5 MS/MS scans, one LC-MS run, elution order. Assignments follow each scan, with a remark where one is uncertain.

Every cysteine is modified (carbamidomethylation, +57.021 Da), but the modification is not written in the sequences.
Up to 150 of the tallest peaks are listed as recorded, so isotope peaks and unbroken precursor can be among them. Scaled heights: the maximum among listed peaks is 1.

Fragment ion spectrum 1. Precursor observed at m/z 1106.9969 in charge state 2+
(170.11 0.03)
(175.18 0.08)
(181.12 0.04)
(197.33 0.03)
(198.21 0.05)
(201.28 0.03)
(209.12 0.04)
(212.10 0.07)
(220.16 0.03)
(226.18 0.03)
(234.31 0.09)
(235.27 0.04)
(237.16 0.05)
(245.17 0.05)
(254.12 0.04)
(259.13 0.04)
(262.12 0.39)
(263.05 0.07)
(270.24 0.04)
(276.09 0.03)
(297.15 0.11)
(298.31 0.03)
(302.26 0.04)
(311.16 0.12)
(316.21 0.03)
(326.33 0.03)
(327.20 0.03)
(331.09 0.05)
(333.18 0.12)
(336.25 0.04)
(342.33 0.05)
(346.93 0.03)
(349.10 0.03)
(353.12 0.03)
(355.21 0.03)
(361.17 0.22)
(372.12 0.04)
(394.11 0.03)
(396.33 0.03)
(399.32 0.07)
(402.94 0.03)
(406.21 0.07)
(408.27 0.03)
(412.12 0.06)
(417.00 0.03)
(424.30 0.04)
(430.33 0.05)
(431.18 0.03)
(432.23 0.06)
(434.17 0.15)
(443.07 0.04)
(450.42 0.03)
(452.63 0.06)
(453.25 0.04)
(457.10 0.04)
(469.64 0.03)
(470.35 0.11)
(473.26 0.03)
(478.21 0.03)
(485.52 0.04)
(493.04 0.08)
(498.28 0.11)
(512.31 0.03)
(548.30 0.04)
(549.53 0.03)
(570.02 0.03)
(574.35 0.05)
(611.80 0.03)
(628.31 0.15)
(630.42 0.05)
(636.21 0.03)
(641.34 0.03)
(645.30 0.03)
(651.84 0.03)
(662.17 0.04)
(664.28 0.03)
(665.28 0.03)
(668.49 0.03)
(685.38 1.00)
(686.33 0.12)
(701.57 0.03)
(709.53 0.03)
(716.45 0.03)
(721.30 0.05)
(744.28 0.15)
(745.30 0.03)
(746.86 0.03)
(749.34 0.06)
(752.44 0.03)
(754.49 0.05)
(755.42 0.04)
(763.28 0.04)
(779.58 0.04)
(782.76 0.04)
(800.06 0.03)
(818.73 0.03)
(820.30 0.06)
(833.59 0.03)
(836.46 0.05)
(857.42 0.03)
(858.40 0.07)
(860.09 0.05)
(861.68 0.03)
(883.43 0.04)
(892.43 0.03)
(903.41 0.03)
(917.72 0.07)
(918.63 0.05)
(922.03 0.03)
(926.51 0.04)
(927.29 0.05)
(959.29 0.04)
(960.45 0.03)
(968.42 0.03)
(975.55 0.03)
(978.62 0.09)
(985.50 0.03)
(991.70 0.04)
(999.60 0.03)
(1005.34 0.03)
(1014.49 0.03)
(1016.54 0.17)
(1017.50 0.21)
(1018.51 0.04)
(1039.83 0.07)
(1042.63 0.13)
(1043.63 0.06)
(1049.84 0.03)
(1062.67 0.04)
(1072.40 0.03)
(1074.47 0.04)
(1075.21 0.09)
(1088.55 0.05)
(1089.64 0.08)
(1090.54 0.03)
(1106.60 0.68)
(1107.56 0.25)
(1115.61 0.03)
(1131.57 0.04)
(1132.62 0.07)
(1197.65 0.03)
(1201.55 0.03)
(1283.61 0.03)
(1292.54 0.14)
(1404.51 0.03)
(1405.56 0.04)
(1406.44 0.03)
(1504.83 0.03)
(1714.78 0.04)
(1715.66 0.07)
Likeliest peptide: NM[Oxidation]VHPNVICDGCN[Deamidated]GPVVGTR (95%)
Precursor error: -1.4 ppm
Ions assigned: 175.18 is y(1) +R; 276.09 is y(2) +T; 432.23 is y(4) +VG; 628.31 is y(6) +PV; 685.38 is y(7) +G; 1017.50 is y(10) +GCN[Deamidated]; 1132.62 is y(11) +D; 1292.54 is y(12) +C; 1405.56 is y(13) +I; 262.12 is b(2) +NM[Oxidation]; 361.17 is b(3) +V; 498.28 is b(4) +H; 259.13 is y(2)-NH3; 316.21 is y(3)-NH3; 245.17 is b(2)-NH3; 903.41 is b(8)-H2O; 470.35 is a(4); 333.18 is y(3) or a(3); 686.33 is y(7) 13C; 1018.51 is y(10) 13C; 1406.44 is y(13) 13C

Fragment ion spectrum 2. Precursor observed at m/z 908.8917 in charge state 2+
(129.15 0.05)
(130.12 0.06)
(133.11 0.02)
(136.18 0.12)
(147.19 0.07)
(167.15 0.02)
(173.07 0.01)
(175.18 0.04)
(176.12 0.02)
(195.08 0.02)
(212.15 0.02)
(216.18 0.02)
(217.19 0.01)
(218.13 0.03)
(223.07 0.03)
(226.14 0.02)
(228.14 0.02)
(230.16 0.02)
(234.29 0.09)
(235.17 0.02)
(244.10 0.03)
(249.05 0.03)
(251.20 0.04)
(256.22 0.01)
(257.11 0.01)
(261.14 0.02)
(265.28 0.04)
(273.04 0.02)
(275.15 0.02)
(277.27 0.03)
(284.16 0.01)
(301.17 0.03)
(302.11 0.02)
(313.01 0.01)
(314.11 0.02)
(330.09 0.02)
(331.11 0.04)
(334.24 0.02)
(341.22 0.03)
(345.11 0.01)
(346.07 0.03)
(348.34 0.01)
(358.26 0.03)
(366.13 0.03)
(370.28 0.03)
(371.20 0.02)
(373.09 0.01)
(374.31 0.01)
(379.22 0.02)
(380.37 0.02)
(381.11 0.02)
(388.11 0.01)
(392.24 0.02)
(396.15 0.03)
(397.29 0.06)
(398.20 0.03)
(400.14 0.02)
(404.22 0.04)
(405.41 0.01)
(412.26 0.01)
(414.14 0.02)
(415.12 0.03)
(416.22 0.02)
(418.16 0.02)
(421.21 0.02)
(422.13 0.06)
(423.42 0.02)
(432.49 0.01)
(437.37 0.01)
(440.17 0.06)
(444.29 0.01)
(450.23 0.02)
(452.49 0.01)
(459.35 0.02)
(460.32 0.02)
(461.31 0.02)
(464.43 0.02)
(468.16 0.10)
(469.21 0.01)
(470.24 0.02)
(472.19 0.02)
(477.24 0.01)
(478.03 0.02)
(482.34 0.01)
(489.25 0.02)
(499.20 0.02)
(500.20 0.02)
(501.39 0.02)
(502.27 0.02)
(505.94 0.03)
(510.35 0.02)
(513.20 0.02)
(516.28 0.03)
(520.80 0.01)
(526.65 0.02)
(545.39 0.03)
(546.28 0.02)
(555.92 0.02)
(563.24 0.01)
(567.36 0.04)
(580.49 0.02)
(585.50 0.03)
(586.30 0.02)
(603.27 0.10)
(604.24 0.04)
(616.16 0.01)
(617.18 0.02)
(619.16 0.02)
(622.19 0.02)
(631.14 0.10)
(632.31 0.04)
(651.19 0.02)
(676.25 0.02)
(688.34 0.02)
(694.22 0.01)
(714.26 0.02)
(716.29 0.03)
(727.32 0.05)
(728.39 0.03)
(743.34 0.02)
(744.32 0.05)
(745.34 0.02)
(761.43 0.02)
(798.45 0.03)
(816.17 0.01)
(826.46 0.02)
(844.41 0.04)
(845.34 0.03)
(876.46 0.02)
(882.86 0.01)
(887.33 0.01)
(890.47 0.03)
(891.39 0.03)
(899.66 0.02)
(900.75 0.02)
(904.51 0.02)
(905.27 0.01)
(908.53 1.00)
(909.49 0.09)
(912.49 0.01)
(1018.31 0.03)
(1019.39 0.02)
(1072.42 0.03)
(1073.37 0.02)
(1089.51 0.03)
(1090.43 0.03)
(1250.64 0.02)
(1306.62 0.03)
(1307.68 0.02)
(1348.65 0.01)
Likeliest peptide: DGTGHYLCNACGLYSK at M+1 (99%)
Ions assigned: 147.19 is y(1) +K; 234.29 is y(2) +S; 397.29 is y(3) +Y; 510.35 is y(4) +L; 567.36 is y(5) +G; 727.32 is y(6) +C; 798.45 is y(7) +A; 912.49 is y(8) +N; 1072.42 is y(9) +C; 1348.65 is y(11) +YL; 173.07 is b(2) +DG; 331.11 is b(4) +TG; 468.16 is b(5) +H; 631.14 is b(6) +Y; 744.32 is b(7) +L; 1018.31 is b(9) +CN; 1089.51 is b(10) +A; 1306.62 is b(12) +CG; 129.15 is y(1)-H2O; 313.01 is b(4)-H2O; 450.23 is b(5)-H2O; 440.17 is a(5); 603.27 is a(6); 716.29 is a(7); 899.66 is parent-H2O++; 136.18 is Imm-Y; 469.21 is b(5) 13C; 632.31 is b(6) 13C; 728.39 is y(6) 13C; 745.34 is b(7) 13C; 1019.39 is b(9) 13C; 1073.37 is y(9) 13C; 1307.68 is b(12) 13C

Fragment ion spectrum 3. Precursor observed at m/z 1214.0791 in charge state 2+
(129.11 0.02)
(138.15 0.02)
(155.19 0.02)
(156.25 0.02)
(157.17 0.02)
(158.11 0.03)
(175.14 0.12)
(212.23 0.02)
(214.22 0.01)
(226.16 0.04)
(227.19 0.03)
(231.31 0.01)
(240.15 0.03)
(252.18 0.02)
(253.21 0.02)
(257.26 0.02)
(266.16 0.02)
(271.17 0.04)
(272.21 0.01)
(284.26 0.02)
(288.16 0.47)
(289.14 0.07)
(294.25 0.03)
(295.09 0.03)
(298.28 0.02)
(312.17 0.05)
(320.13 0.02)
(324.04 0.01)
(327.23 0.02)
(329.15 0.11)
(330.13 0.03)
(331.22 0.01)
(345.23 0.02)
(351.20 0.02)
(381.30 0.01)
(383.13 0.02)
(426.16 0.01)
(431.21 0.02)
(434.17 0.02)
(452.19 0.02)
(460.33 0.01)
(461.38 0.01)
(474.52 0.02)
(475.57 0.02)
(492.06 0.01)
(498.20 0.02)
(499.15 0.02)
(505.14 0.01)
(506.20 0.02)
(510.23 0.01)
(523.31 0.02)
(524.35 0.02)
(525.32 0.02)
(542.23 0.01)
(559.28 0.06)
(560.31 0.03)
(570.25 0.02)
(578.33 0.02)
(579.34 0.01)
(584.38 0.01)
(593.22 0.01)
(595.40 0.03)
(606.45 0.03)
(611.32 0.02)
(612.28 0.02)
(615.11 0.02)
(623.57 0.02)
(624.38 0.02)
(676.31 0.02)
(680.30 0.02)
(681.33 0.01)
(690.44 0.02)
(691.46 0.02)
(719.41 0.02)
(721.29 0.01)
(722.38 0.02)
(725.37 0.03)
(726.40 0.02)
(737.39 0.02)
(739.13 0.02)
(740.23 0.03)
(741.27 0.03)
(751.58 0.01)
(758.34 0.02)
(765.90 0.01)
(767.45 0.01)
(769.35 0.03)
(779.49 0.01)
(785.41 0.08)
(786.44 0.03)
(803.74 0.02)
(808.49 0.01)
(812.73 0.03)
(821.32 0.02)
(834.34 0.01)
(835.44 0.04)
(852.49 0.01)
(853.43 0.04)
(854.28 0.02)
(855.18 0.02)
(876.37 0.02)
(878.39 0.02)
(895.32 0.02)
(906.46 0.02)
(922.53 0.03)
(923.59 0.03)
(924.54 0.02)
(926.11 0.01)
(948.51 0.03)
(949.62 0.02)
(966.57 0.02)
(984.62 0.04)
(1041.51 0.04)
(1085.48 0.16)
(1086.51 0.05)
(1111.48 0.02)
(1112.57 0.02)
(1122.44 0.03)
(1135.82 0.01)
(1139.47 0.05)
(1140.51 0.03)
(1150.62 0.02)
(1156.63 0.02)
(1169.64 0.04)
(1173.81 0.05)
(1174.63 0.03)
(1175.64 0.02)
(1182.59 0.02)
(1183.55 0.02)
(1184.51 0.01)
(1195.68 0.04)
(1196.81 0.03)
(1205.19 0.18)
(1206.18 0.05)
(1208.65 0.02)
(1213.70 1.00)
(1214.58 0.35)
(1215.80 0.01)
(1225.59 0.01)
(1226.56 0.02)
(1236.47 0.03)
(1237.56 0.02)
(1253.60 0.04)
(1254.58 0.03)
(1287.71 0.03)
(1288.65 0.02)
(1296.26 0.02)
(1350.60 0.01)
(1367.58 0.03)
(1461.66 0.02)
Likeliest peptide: RGDFFYHSENPKYPEVGDLR at M+1 (99%)
Ions assigned: 175.14 is y(1) +R; 288.16 is y(2) +L; 460.33 is y(4) +GD; 559.28 is y(5) +V; 785.41 is y(7) +PE; 948.51 is y(8) +Y; 1173.81 is y(10) +PK; 1287.71 is y(11) +N; 214.22 is b(2) +RG; 329.15 is b(3) +D; 1139.47 is b(9); 1253.60 is b(10) +N; 1350.60 is b(11) +P; 158.11 is y(1)-NH3; 271.17 is y(2)-NH3; 1156.63 is y(10)-NH3; 312.17 is b(3)-NH3; 769.35 is b(6)-NH3; 906.46 is b(7)-NH3; 1122.44 is b(9)-NH3; 1236.47 is b(10)-NH3; 1461.66 is b(12)-NH3; 129.11 is a(1); 758.34 is a(6); 1111.48 is a(9); 560.31 is y(5) 13C; 949.62 is y(8) 13C; 1140.51 is b(9) 13C; 1174.63 is y(10) 13C; 1237.56 is b(10)-NH3 13C; 1254.58 is b(10) 13C; 1288.65 is y(11) 13C

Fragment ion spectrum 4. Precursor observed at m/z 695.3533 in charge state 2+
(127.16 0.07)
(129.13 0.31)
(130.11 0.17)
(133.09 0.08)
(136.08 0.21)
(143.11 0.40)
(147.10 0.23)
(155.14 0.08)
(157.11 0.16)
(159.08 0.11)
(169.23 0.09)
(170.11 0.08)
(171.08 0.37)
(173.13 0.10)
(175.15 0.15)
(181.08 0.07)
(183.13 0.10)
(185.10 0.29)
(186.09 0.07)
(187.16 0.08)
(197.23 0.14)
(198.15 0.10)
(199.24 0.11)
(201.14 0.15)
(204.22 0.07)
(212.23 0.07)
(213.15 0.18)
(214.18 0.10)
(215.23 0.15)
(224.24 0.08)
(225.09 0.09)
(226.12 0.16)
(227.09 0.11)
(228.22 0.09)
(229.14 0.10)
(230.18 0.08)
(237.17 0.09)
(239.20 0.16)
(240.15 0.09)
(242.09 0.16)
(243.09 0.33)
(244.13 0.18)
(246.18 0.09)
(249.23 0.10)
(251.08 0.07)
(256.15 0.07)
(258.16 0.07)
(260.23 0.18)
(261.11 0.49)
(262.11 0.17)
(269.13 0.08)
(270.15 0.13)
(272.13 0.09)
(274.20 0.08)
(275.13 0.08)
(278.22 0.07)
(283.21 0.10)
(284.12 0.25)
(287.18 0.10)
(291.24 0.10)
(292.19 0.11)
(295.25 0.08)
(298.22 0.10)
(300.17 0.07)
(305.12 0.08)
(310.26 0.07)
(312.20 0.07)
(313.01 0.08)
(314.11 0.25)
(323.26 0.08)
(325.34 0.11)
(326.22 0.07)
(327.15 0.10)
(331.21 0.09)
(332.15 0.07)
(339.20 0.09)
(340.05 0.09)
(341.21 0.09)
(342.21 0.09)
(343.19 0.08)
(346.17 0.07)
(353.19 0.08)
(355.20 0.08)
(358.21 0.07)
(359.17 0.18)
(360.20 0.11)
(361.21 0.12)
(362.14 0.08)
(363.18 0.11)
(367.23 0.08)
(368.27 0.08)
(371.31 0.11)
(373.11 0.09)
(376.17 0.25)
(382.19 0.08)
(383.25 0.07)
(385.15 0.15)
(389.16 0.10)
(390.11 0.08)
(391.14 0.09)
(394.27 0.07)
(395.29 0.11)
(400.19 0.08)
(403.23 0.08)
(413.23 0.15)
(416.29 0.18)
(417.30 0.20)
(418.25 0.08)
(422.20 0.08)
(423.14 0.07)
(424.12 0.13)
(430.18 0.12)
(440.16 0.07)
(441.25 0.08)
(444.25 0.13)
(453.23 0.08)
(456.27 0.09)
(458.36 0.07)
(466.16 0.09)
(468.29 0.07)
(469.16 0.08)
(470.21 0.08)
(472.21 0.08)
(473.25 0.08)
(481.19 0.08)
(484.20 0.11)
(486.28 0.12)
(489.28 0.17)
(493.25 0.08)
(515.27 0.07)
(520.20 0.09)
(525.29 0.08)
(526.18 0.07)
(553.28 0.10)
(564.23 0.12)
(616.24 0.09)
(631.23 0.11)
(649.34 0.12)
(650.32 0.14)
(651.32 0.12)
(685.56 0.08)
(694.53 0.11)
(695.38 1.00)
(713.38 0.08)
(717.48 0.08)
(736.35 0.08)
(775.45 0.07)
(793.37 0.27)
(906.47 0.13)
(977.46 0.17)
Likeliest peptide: AVLEALGSCLN[Deamidated]NK (55%) or AVLEALGSCLNN[Deamidated]K (40%)
Localization is not certain.
Ions assigned (top candidate): 147.10 is y(1) +K; 261.11 is y(2) +N; 376.17 is y(3) +N[Deamidated]; 489.28 is y(4) +L; 649.34 is y(5) +C; 736.35 is y(6) +S; 793.37 is y(7) +G; 906.47 is y(8) +L; 977.46 is y(9) +A; 171.08 is b(2) +AV; 284.12 is b(3) +L; 413.23 is b(4) +E; 484.20 is b(5) +A; 129.13 is y(1)-H2O; 243.09 is y(2)-H2O; 358.21 is y(3)-H2O; 631.23 is y(5)-H2O; 143.11 is a(2); 256.15 is a(3); 456.27 is a(5)

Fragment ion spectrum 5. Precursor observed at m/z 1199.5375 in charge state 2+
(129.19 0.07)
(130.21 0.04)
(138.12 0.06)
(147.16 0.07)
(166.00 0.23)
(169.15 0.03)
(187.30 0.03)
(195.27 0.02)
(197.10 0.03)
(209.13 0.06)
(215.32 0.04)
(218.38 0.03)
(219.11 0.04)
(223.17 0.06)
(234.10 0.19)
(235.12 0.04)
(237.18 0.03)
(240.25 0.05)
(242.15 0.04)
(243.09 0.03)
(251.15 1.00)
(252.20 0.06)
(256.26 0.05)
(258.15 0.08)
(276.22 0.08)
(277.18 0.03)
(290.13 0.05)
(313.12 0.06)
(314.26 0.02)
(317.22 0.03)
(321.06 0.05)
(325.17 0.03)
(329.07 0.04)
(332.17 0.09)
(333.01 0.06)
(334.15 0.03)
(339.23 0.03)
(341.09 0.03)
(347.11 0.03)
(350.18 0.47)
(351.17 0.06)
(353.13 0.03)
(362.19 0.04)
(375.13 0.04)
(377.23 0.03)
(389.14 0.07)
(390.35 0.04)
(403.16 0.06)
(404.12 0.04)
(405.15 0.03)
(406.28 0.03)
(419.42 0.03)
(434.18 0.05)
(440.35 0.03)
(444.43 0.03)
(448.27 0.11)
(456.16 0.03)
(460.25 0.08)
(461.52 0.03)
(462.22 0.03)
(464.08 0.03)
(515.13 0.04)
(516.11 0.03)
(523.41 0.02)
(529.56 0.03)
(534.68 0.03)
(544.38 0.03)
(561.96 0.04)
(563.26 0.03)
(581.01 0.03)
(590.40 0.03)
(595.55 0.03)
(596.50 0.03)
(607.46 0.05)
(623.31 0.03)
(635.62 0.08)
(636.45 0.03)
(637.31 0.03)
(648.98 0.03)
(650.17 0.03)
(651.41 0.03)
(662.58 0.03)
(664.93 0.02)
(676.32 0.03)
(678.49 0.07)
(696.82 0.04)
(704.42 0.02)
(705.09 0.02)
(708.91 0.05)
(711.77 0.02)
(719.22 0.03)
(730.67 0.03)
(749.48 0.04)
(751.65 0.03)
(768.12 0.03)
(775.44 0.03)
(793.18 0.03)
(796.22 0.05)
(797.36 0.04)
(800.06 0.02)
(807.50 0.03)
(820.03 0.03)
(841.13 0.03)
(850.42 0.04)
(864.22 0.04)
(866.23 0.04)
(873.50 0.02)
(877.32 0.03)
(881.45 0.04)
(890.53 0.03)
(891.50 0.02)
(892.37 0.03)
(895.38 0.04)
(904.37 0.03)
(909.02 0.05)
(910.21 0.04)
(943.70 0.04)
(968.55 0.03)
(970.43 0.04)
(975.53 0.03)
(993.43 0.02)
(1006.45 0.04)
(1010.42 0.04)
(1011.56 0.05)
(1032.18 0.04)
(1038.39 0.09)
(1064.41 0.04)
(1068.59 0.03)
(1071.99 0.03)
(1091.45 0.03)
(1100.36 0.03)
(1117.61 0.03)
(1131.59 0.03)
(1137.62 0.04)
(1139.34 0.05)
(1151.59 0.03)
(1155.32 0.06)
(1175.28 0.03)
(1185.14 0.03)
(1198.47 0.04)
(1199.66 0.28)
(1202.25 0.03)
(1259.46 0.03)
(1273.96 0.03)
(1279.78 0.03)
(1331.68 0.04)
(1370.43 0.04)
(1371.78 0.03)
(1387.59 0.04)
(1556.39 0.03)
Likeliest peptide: IHVPASGYCCLECGDAFALEK at M+1 (99%)
Ions assigned: 147.16 is y(1) +K; 276.22 is y(2) +E; 460.25 is y(4) +AL; 850.42 is y(8); 1010.42 is y(9) +C; 251.15 is b(2) +IH; 350.18 is b(3) +V; 1387.59 is b(12); 258.15 is y(2)-H2O; 775.44 is y(7)-H2O; 993.43 is y(9)-NH3; 234.10 is b(2)-NH3; 332.17 is b(3)-H2O; 807.50 is b(8)-H2O; 223.17 is a(2); 351.17 is b(3) 13C

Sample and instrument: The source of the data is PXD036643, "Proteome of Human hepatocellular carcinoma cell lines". The biological material was derived from Homo sapiens. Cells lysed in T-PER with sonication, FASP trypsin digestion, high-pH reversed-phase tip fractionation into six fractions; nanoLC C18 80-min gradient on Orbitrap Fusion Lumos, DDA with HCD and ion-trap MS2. Experimental condition: run type: fraction series; strain: HCCLM3; material: cultured cells; health: hepatocellular carcinoma; medium: DMEM with 10% fetal bovine serum; extract: whole-cell lysate tryptic peptides, high-pH reversed-phase fractionated; fraction: 4. Digestion enzyme: trypsin. The fragmentation method was HCD. Fragment tolerance: 0.5 m/z.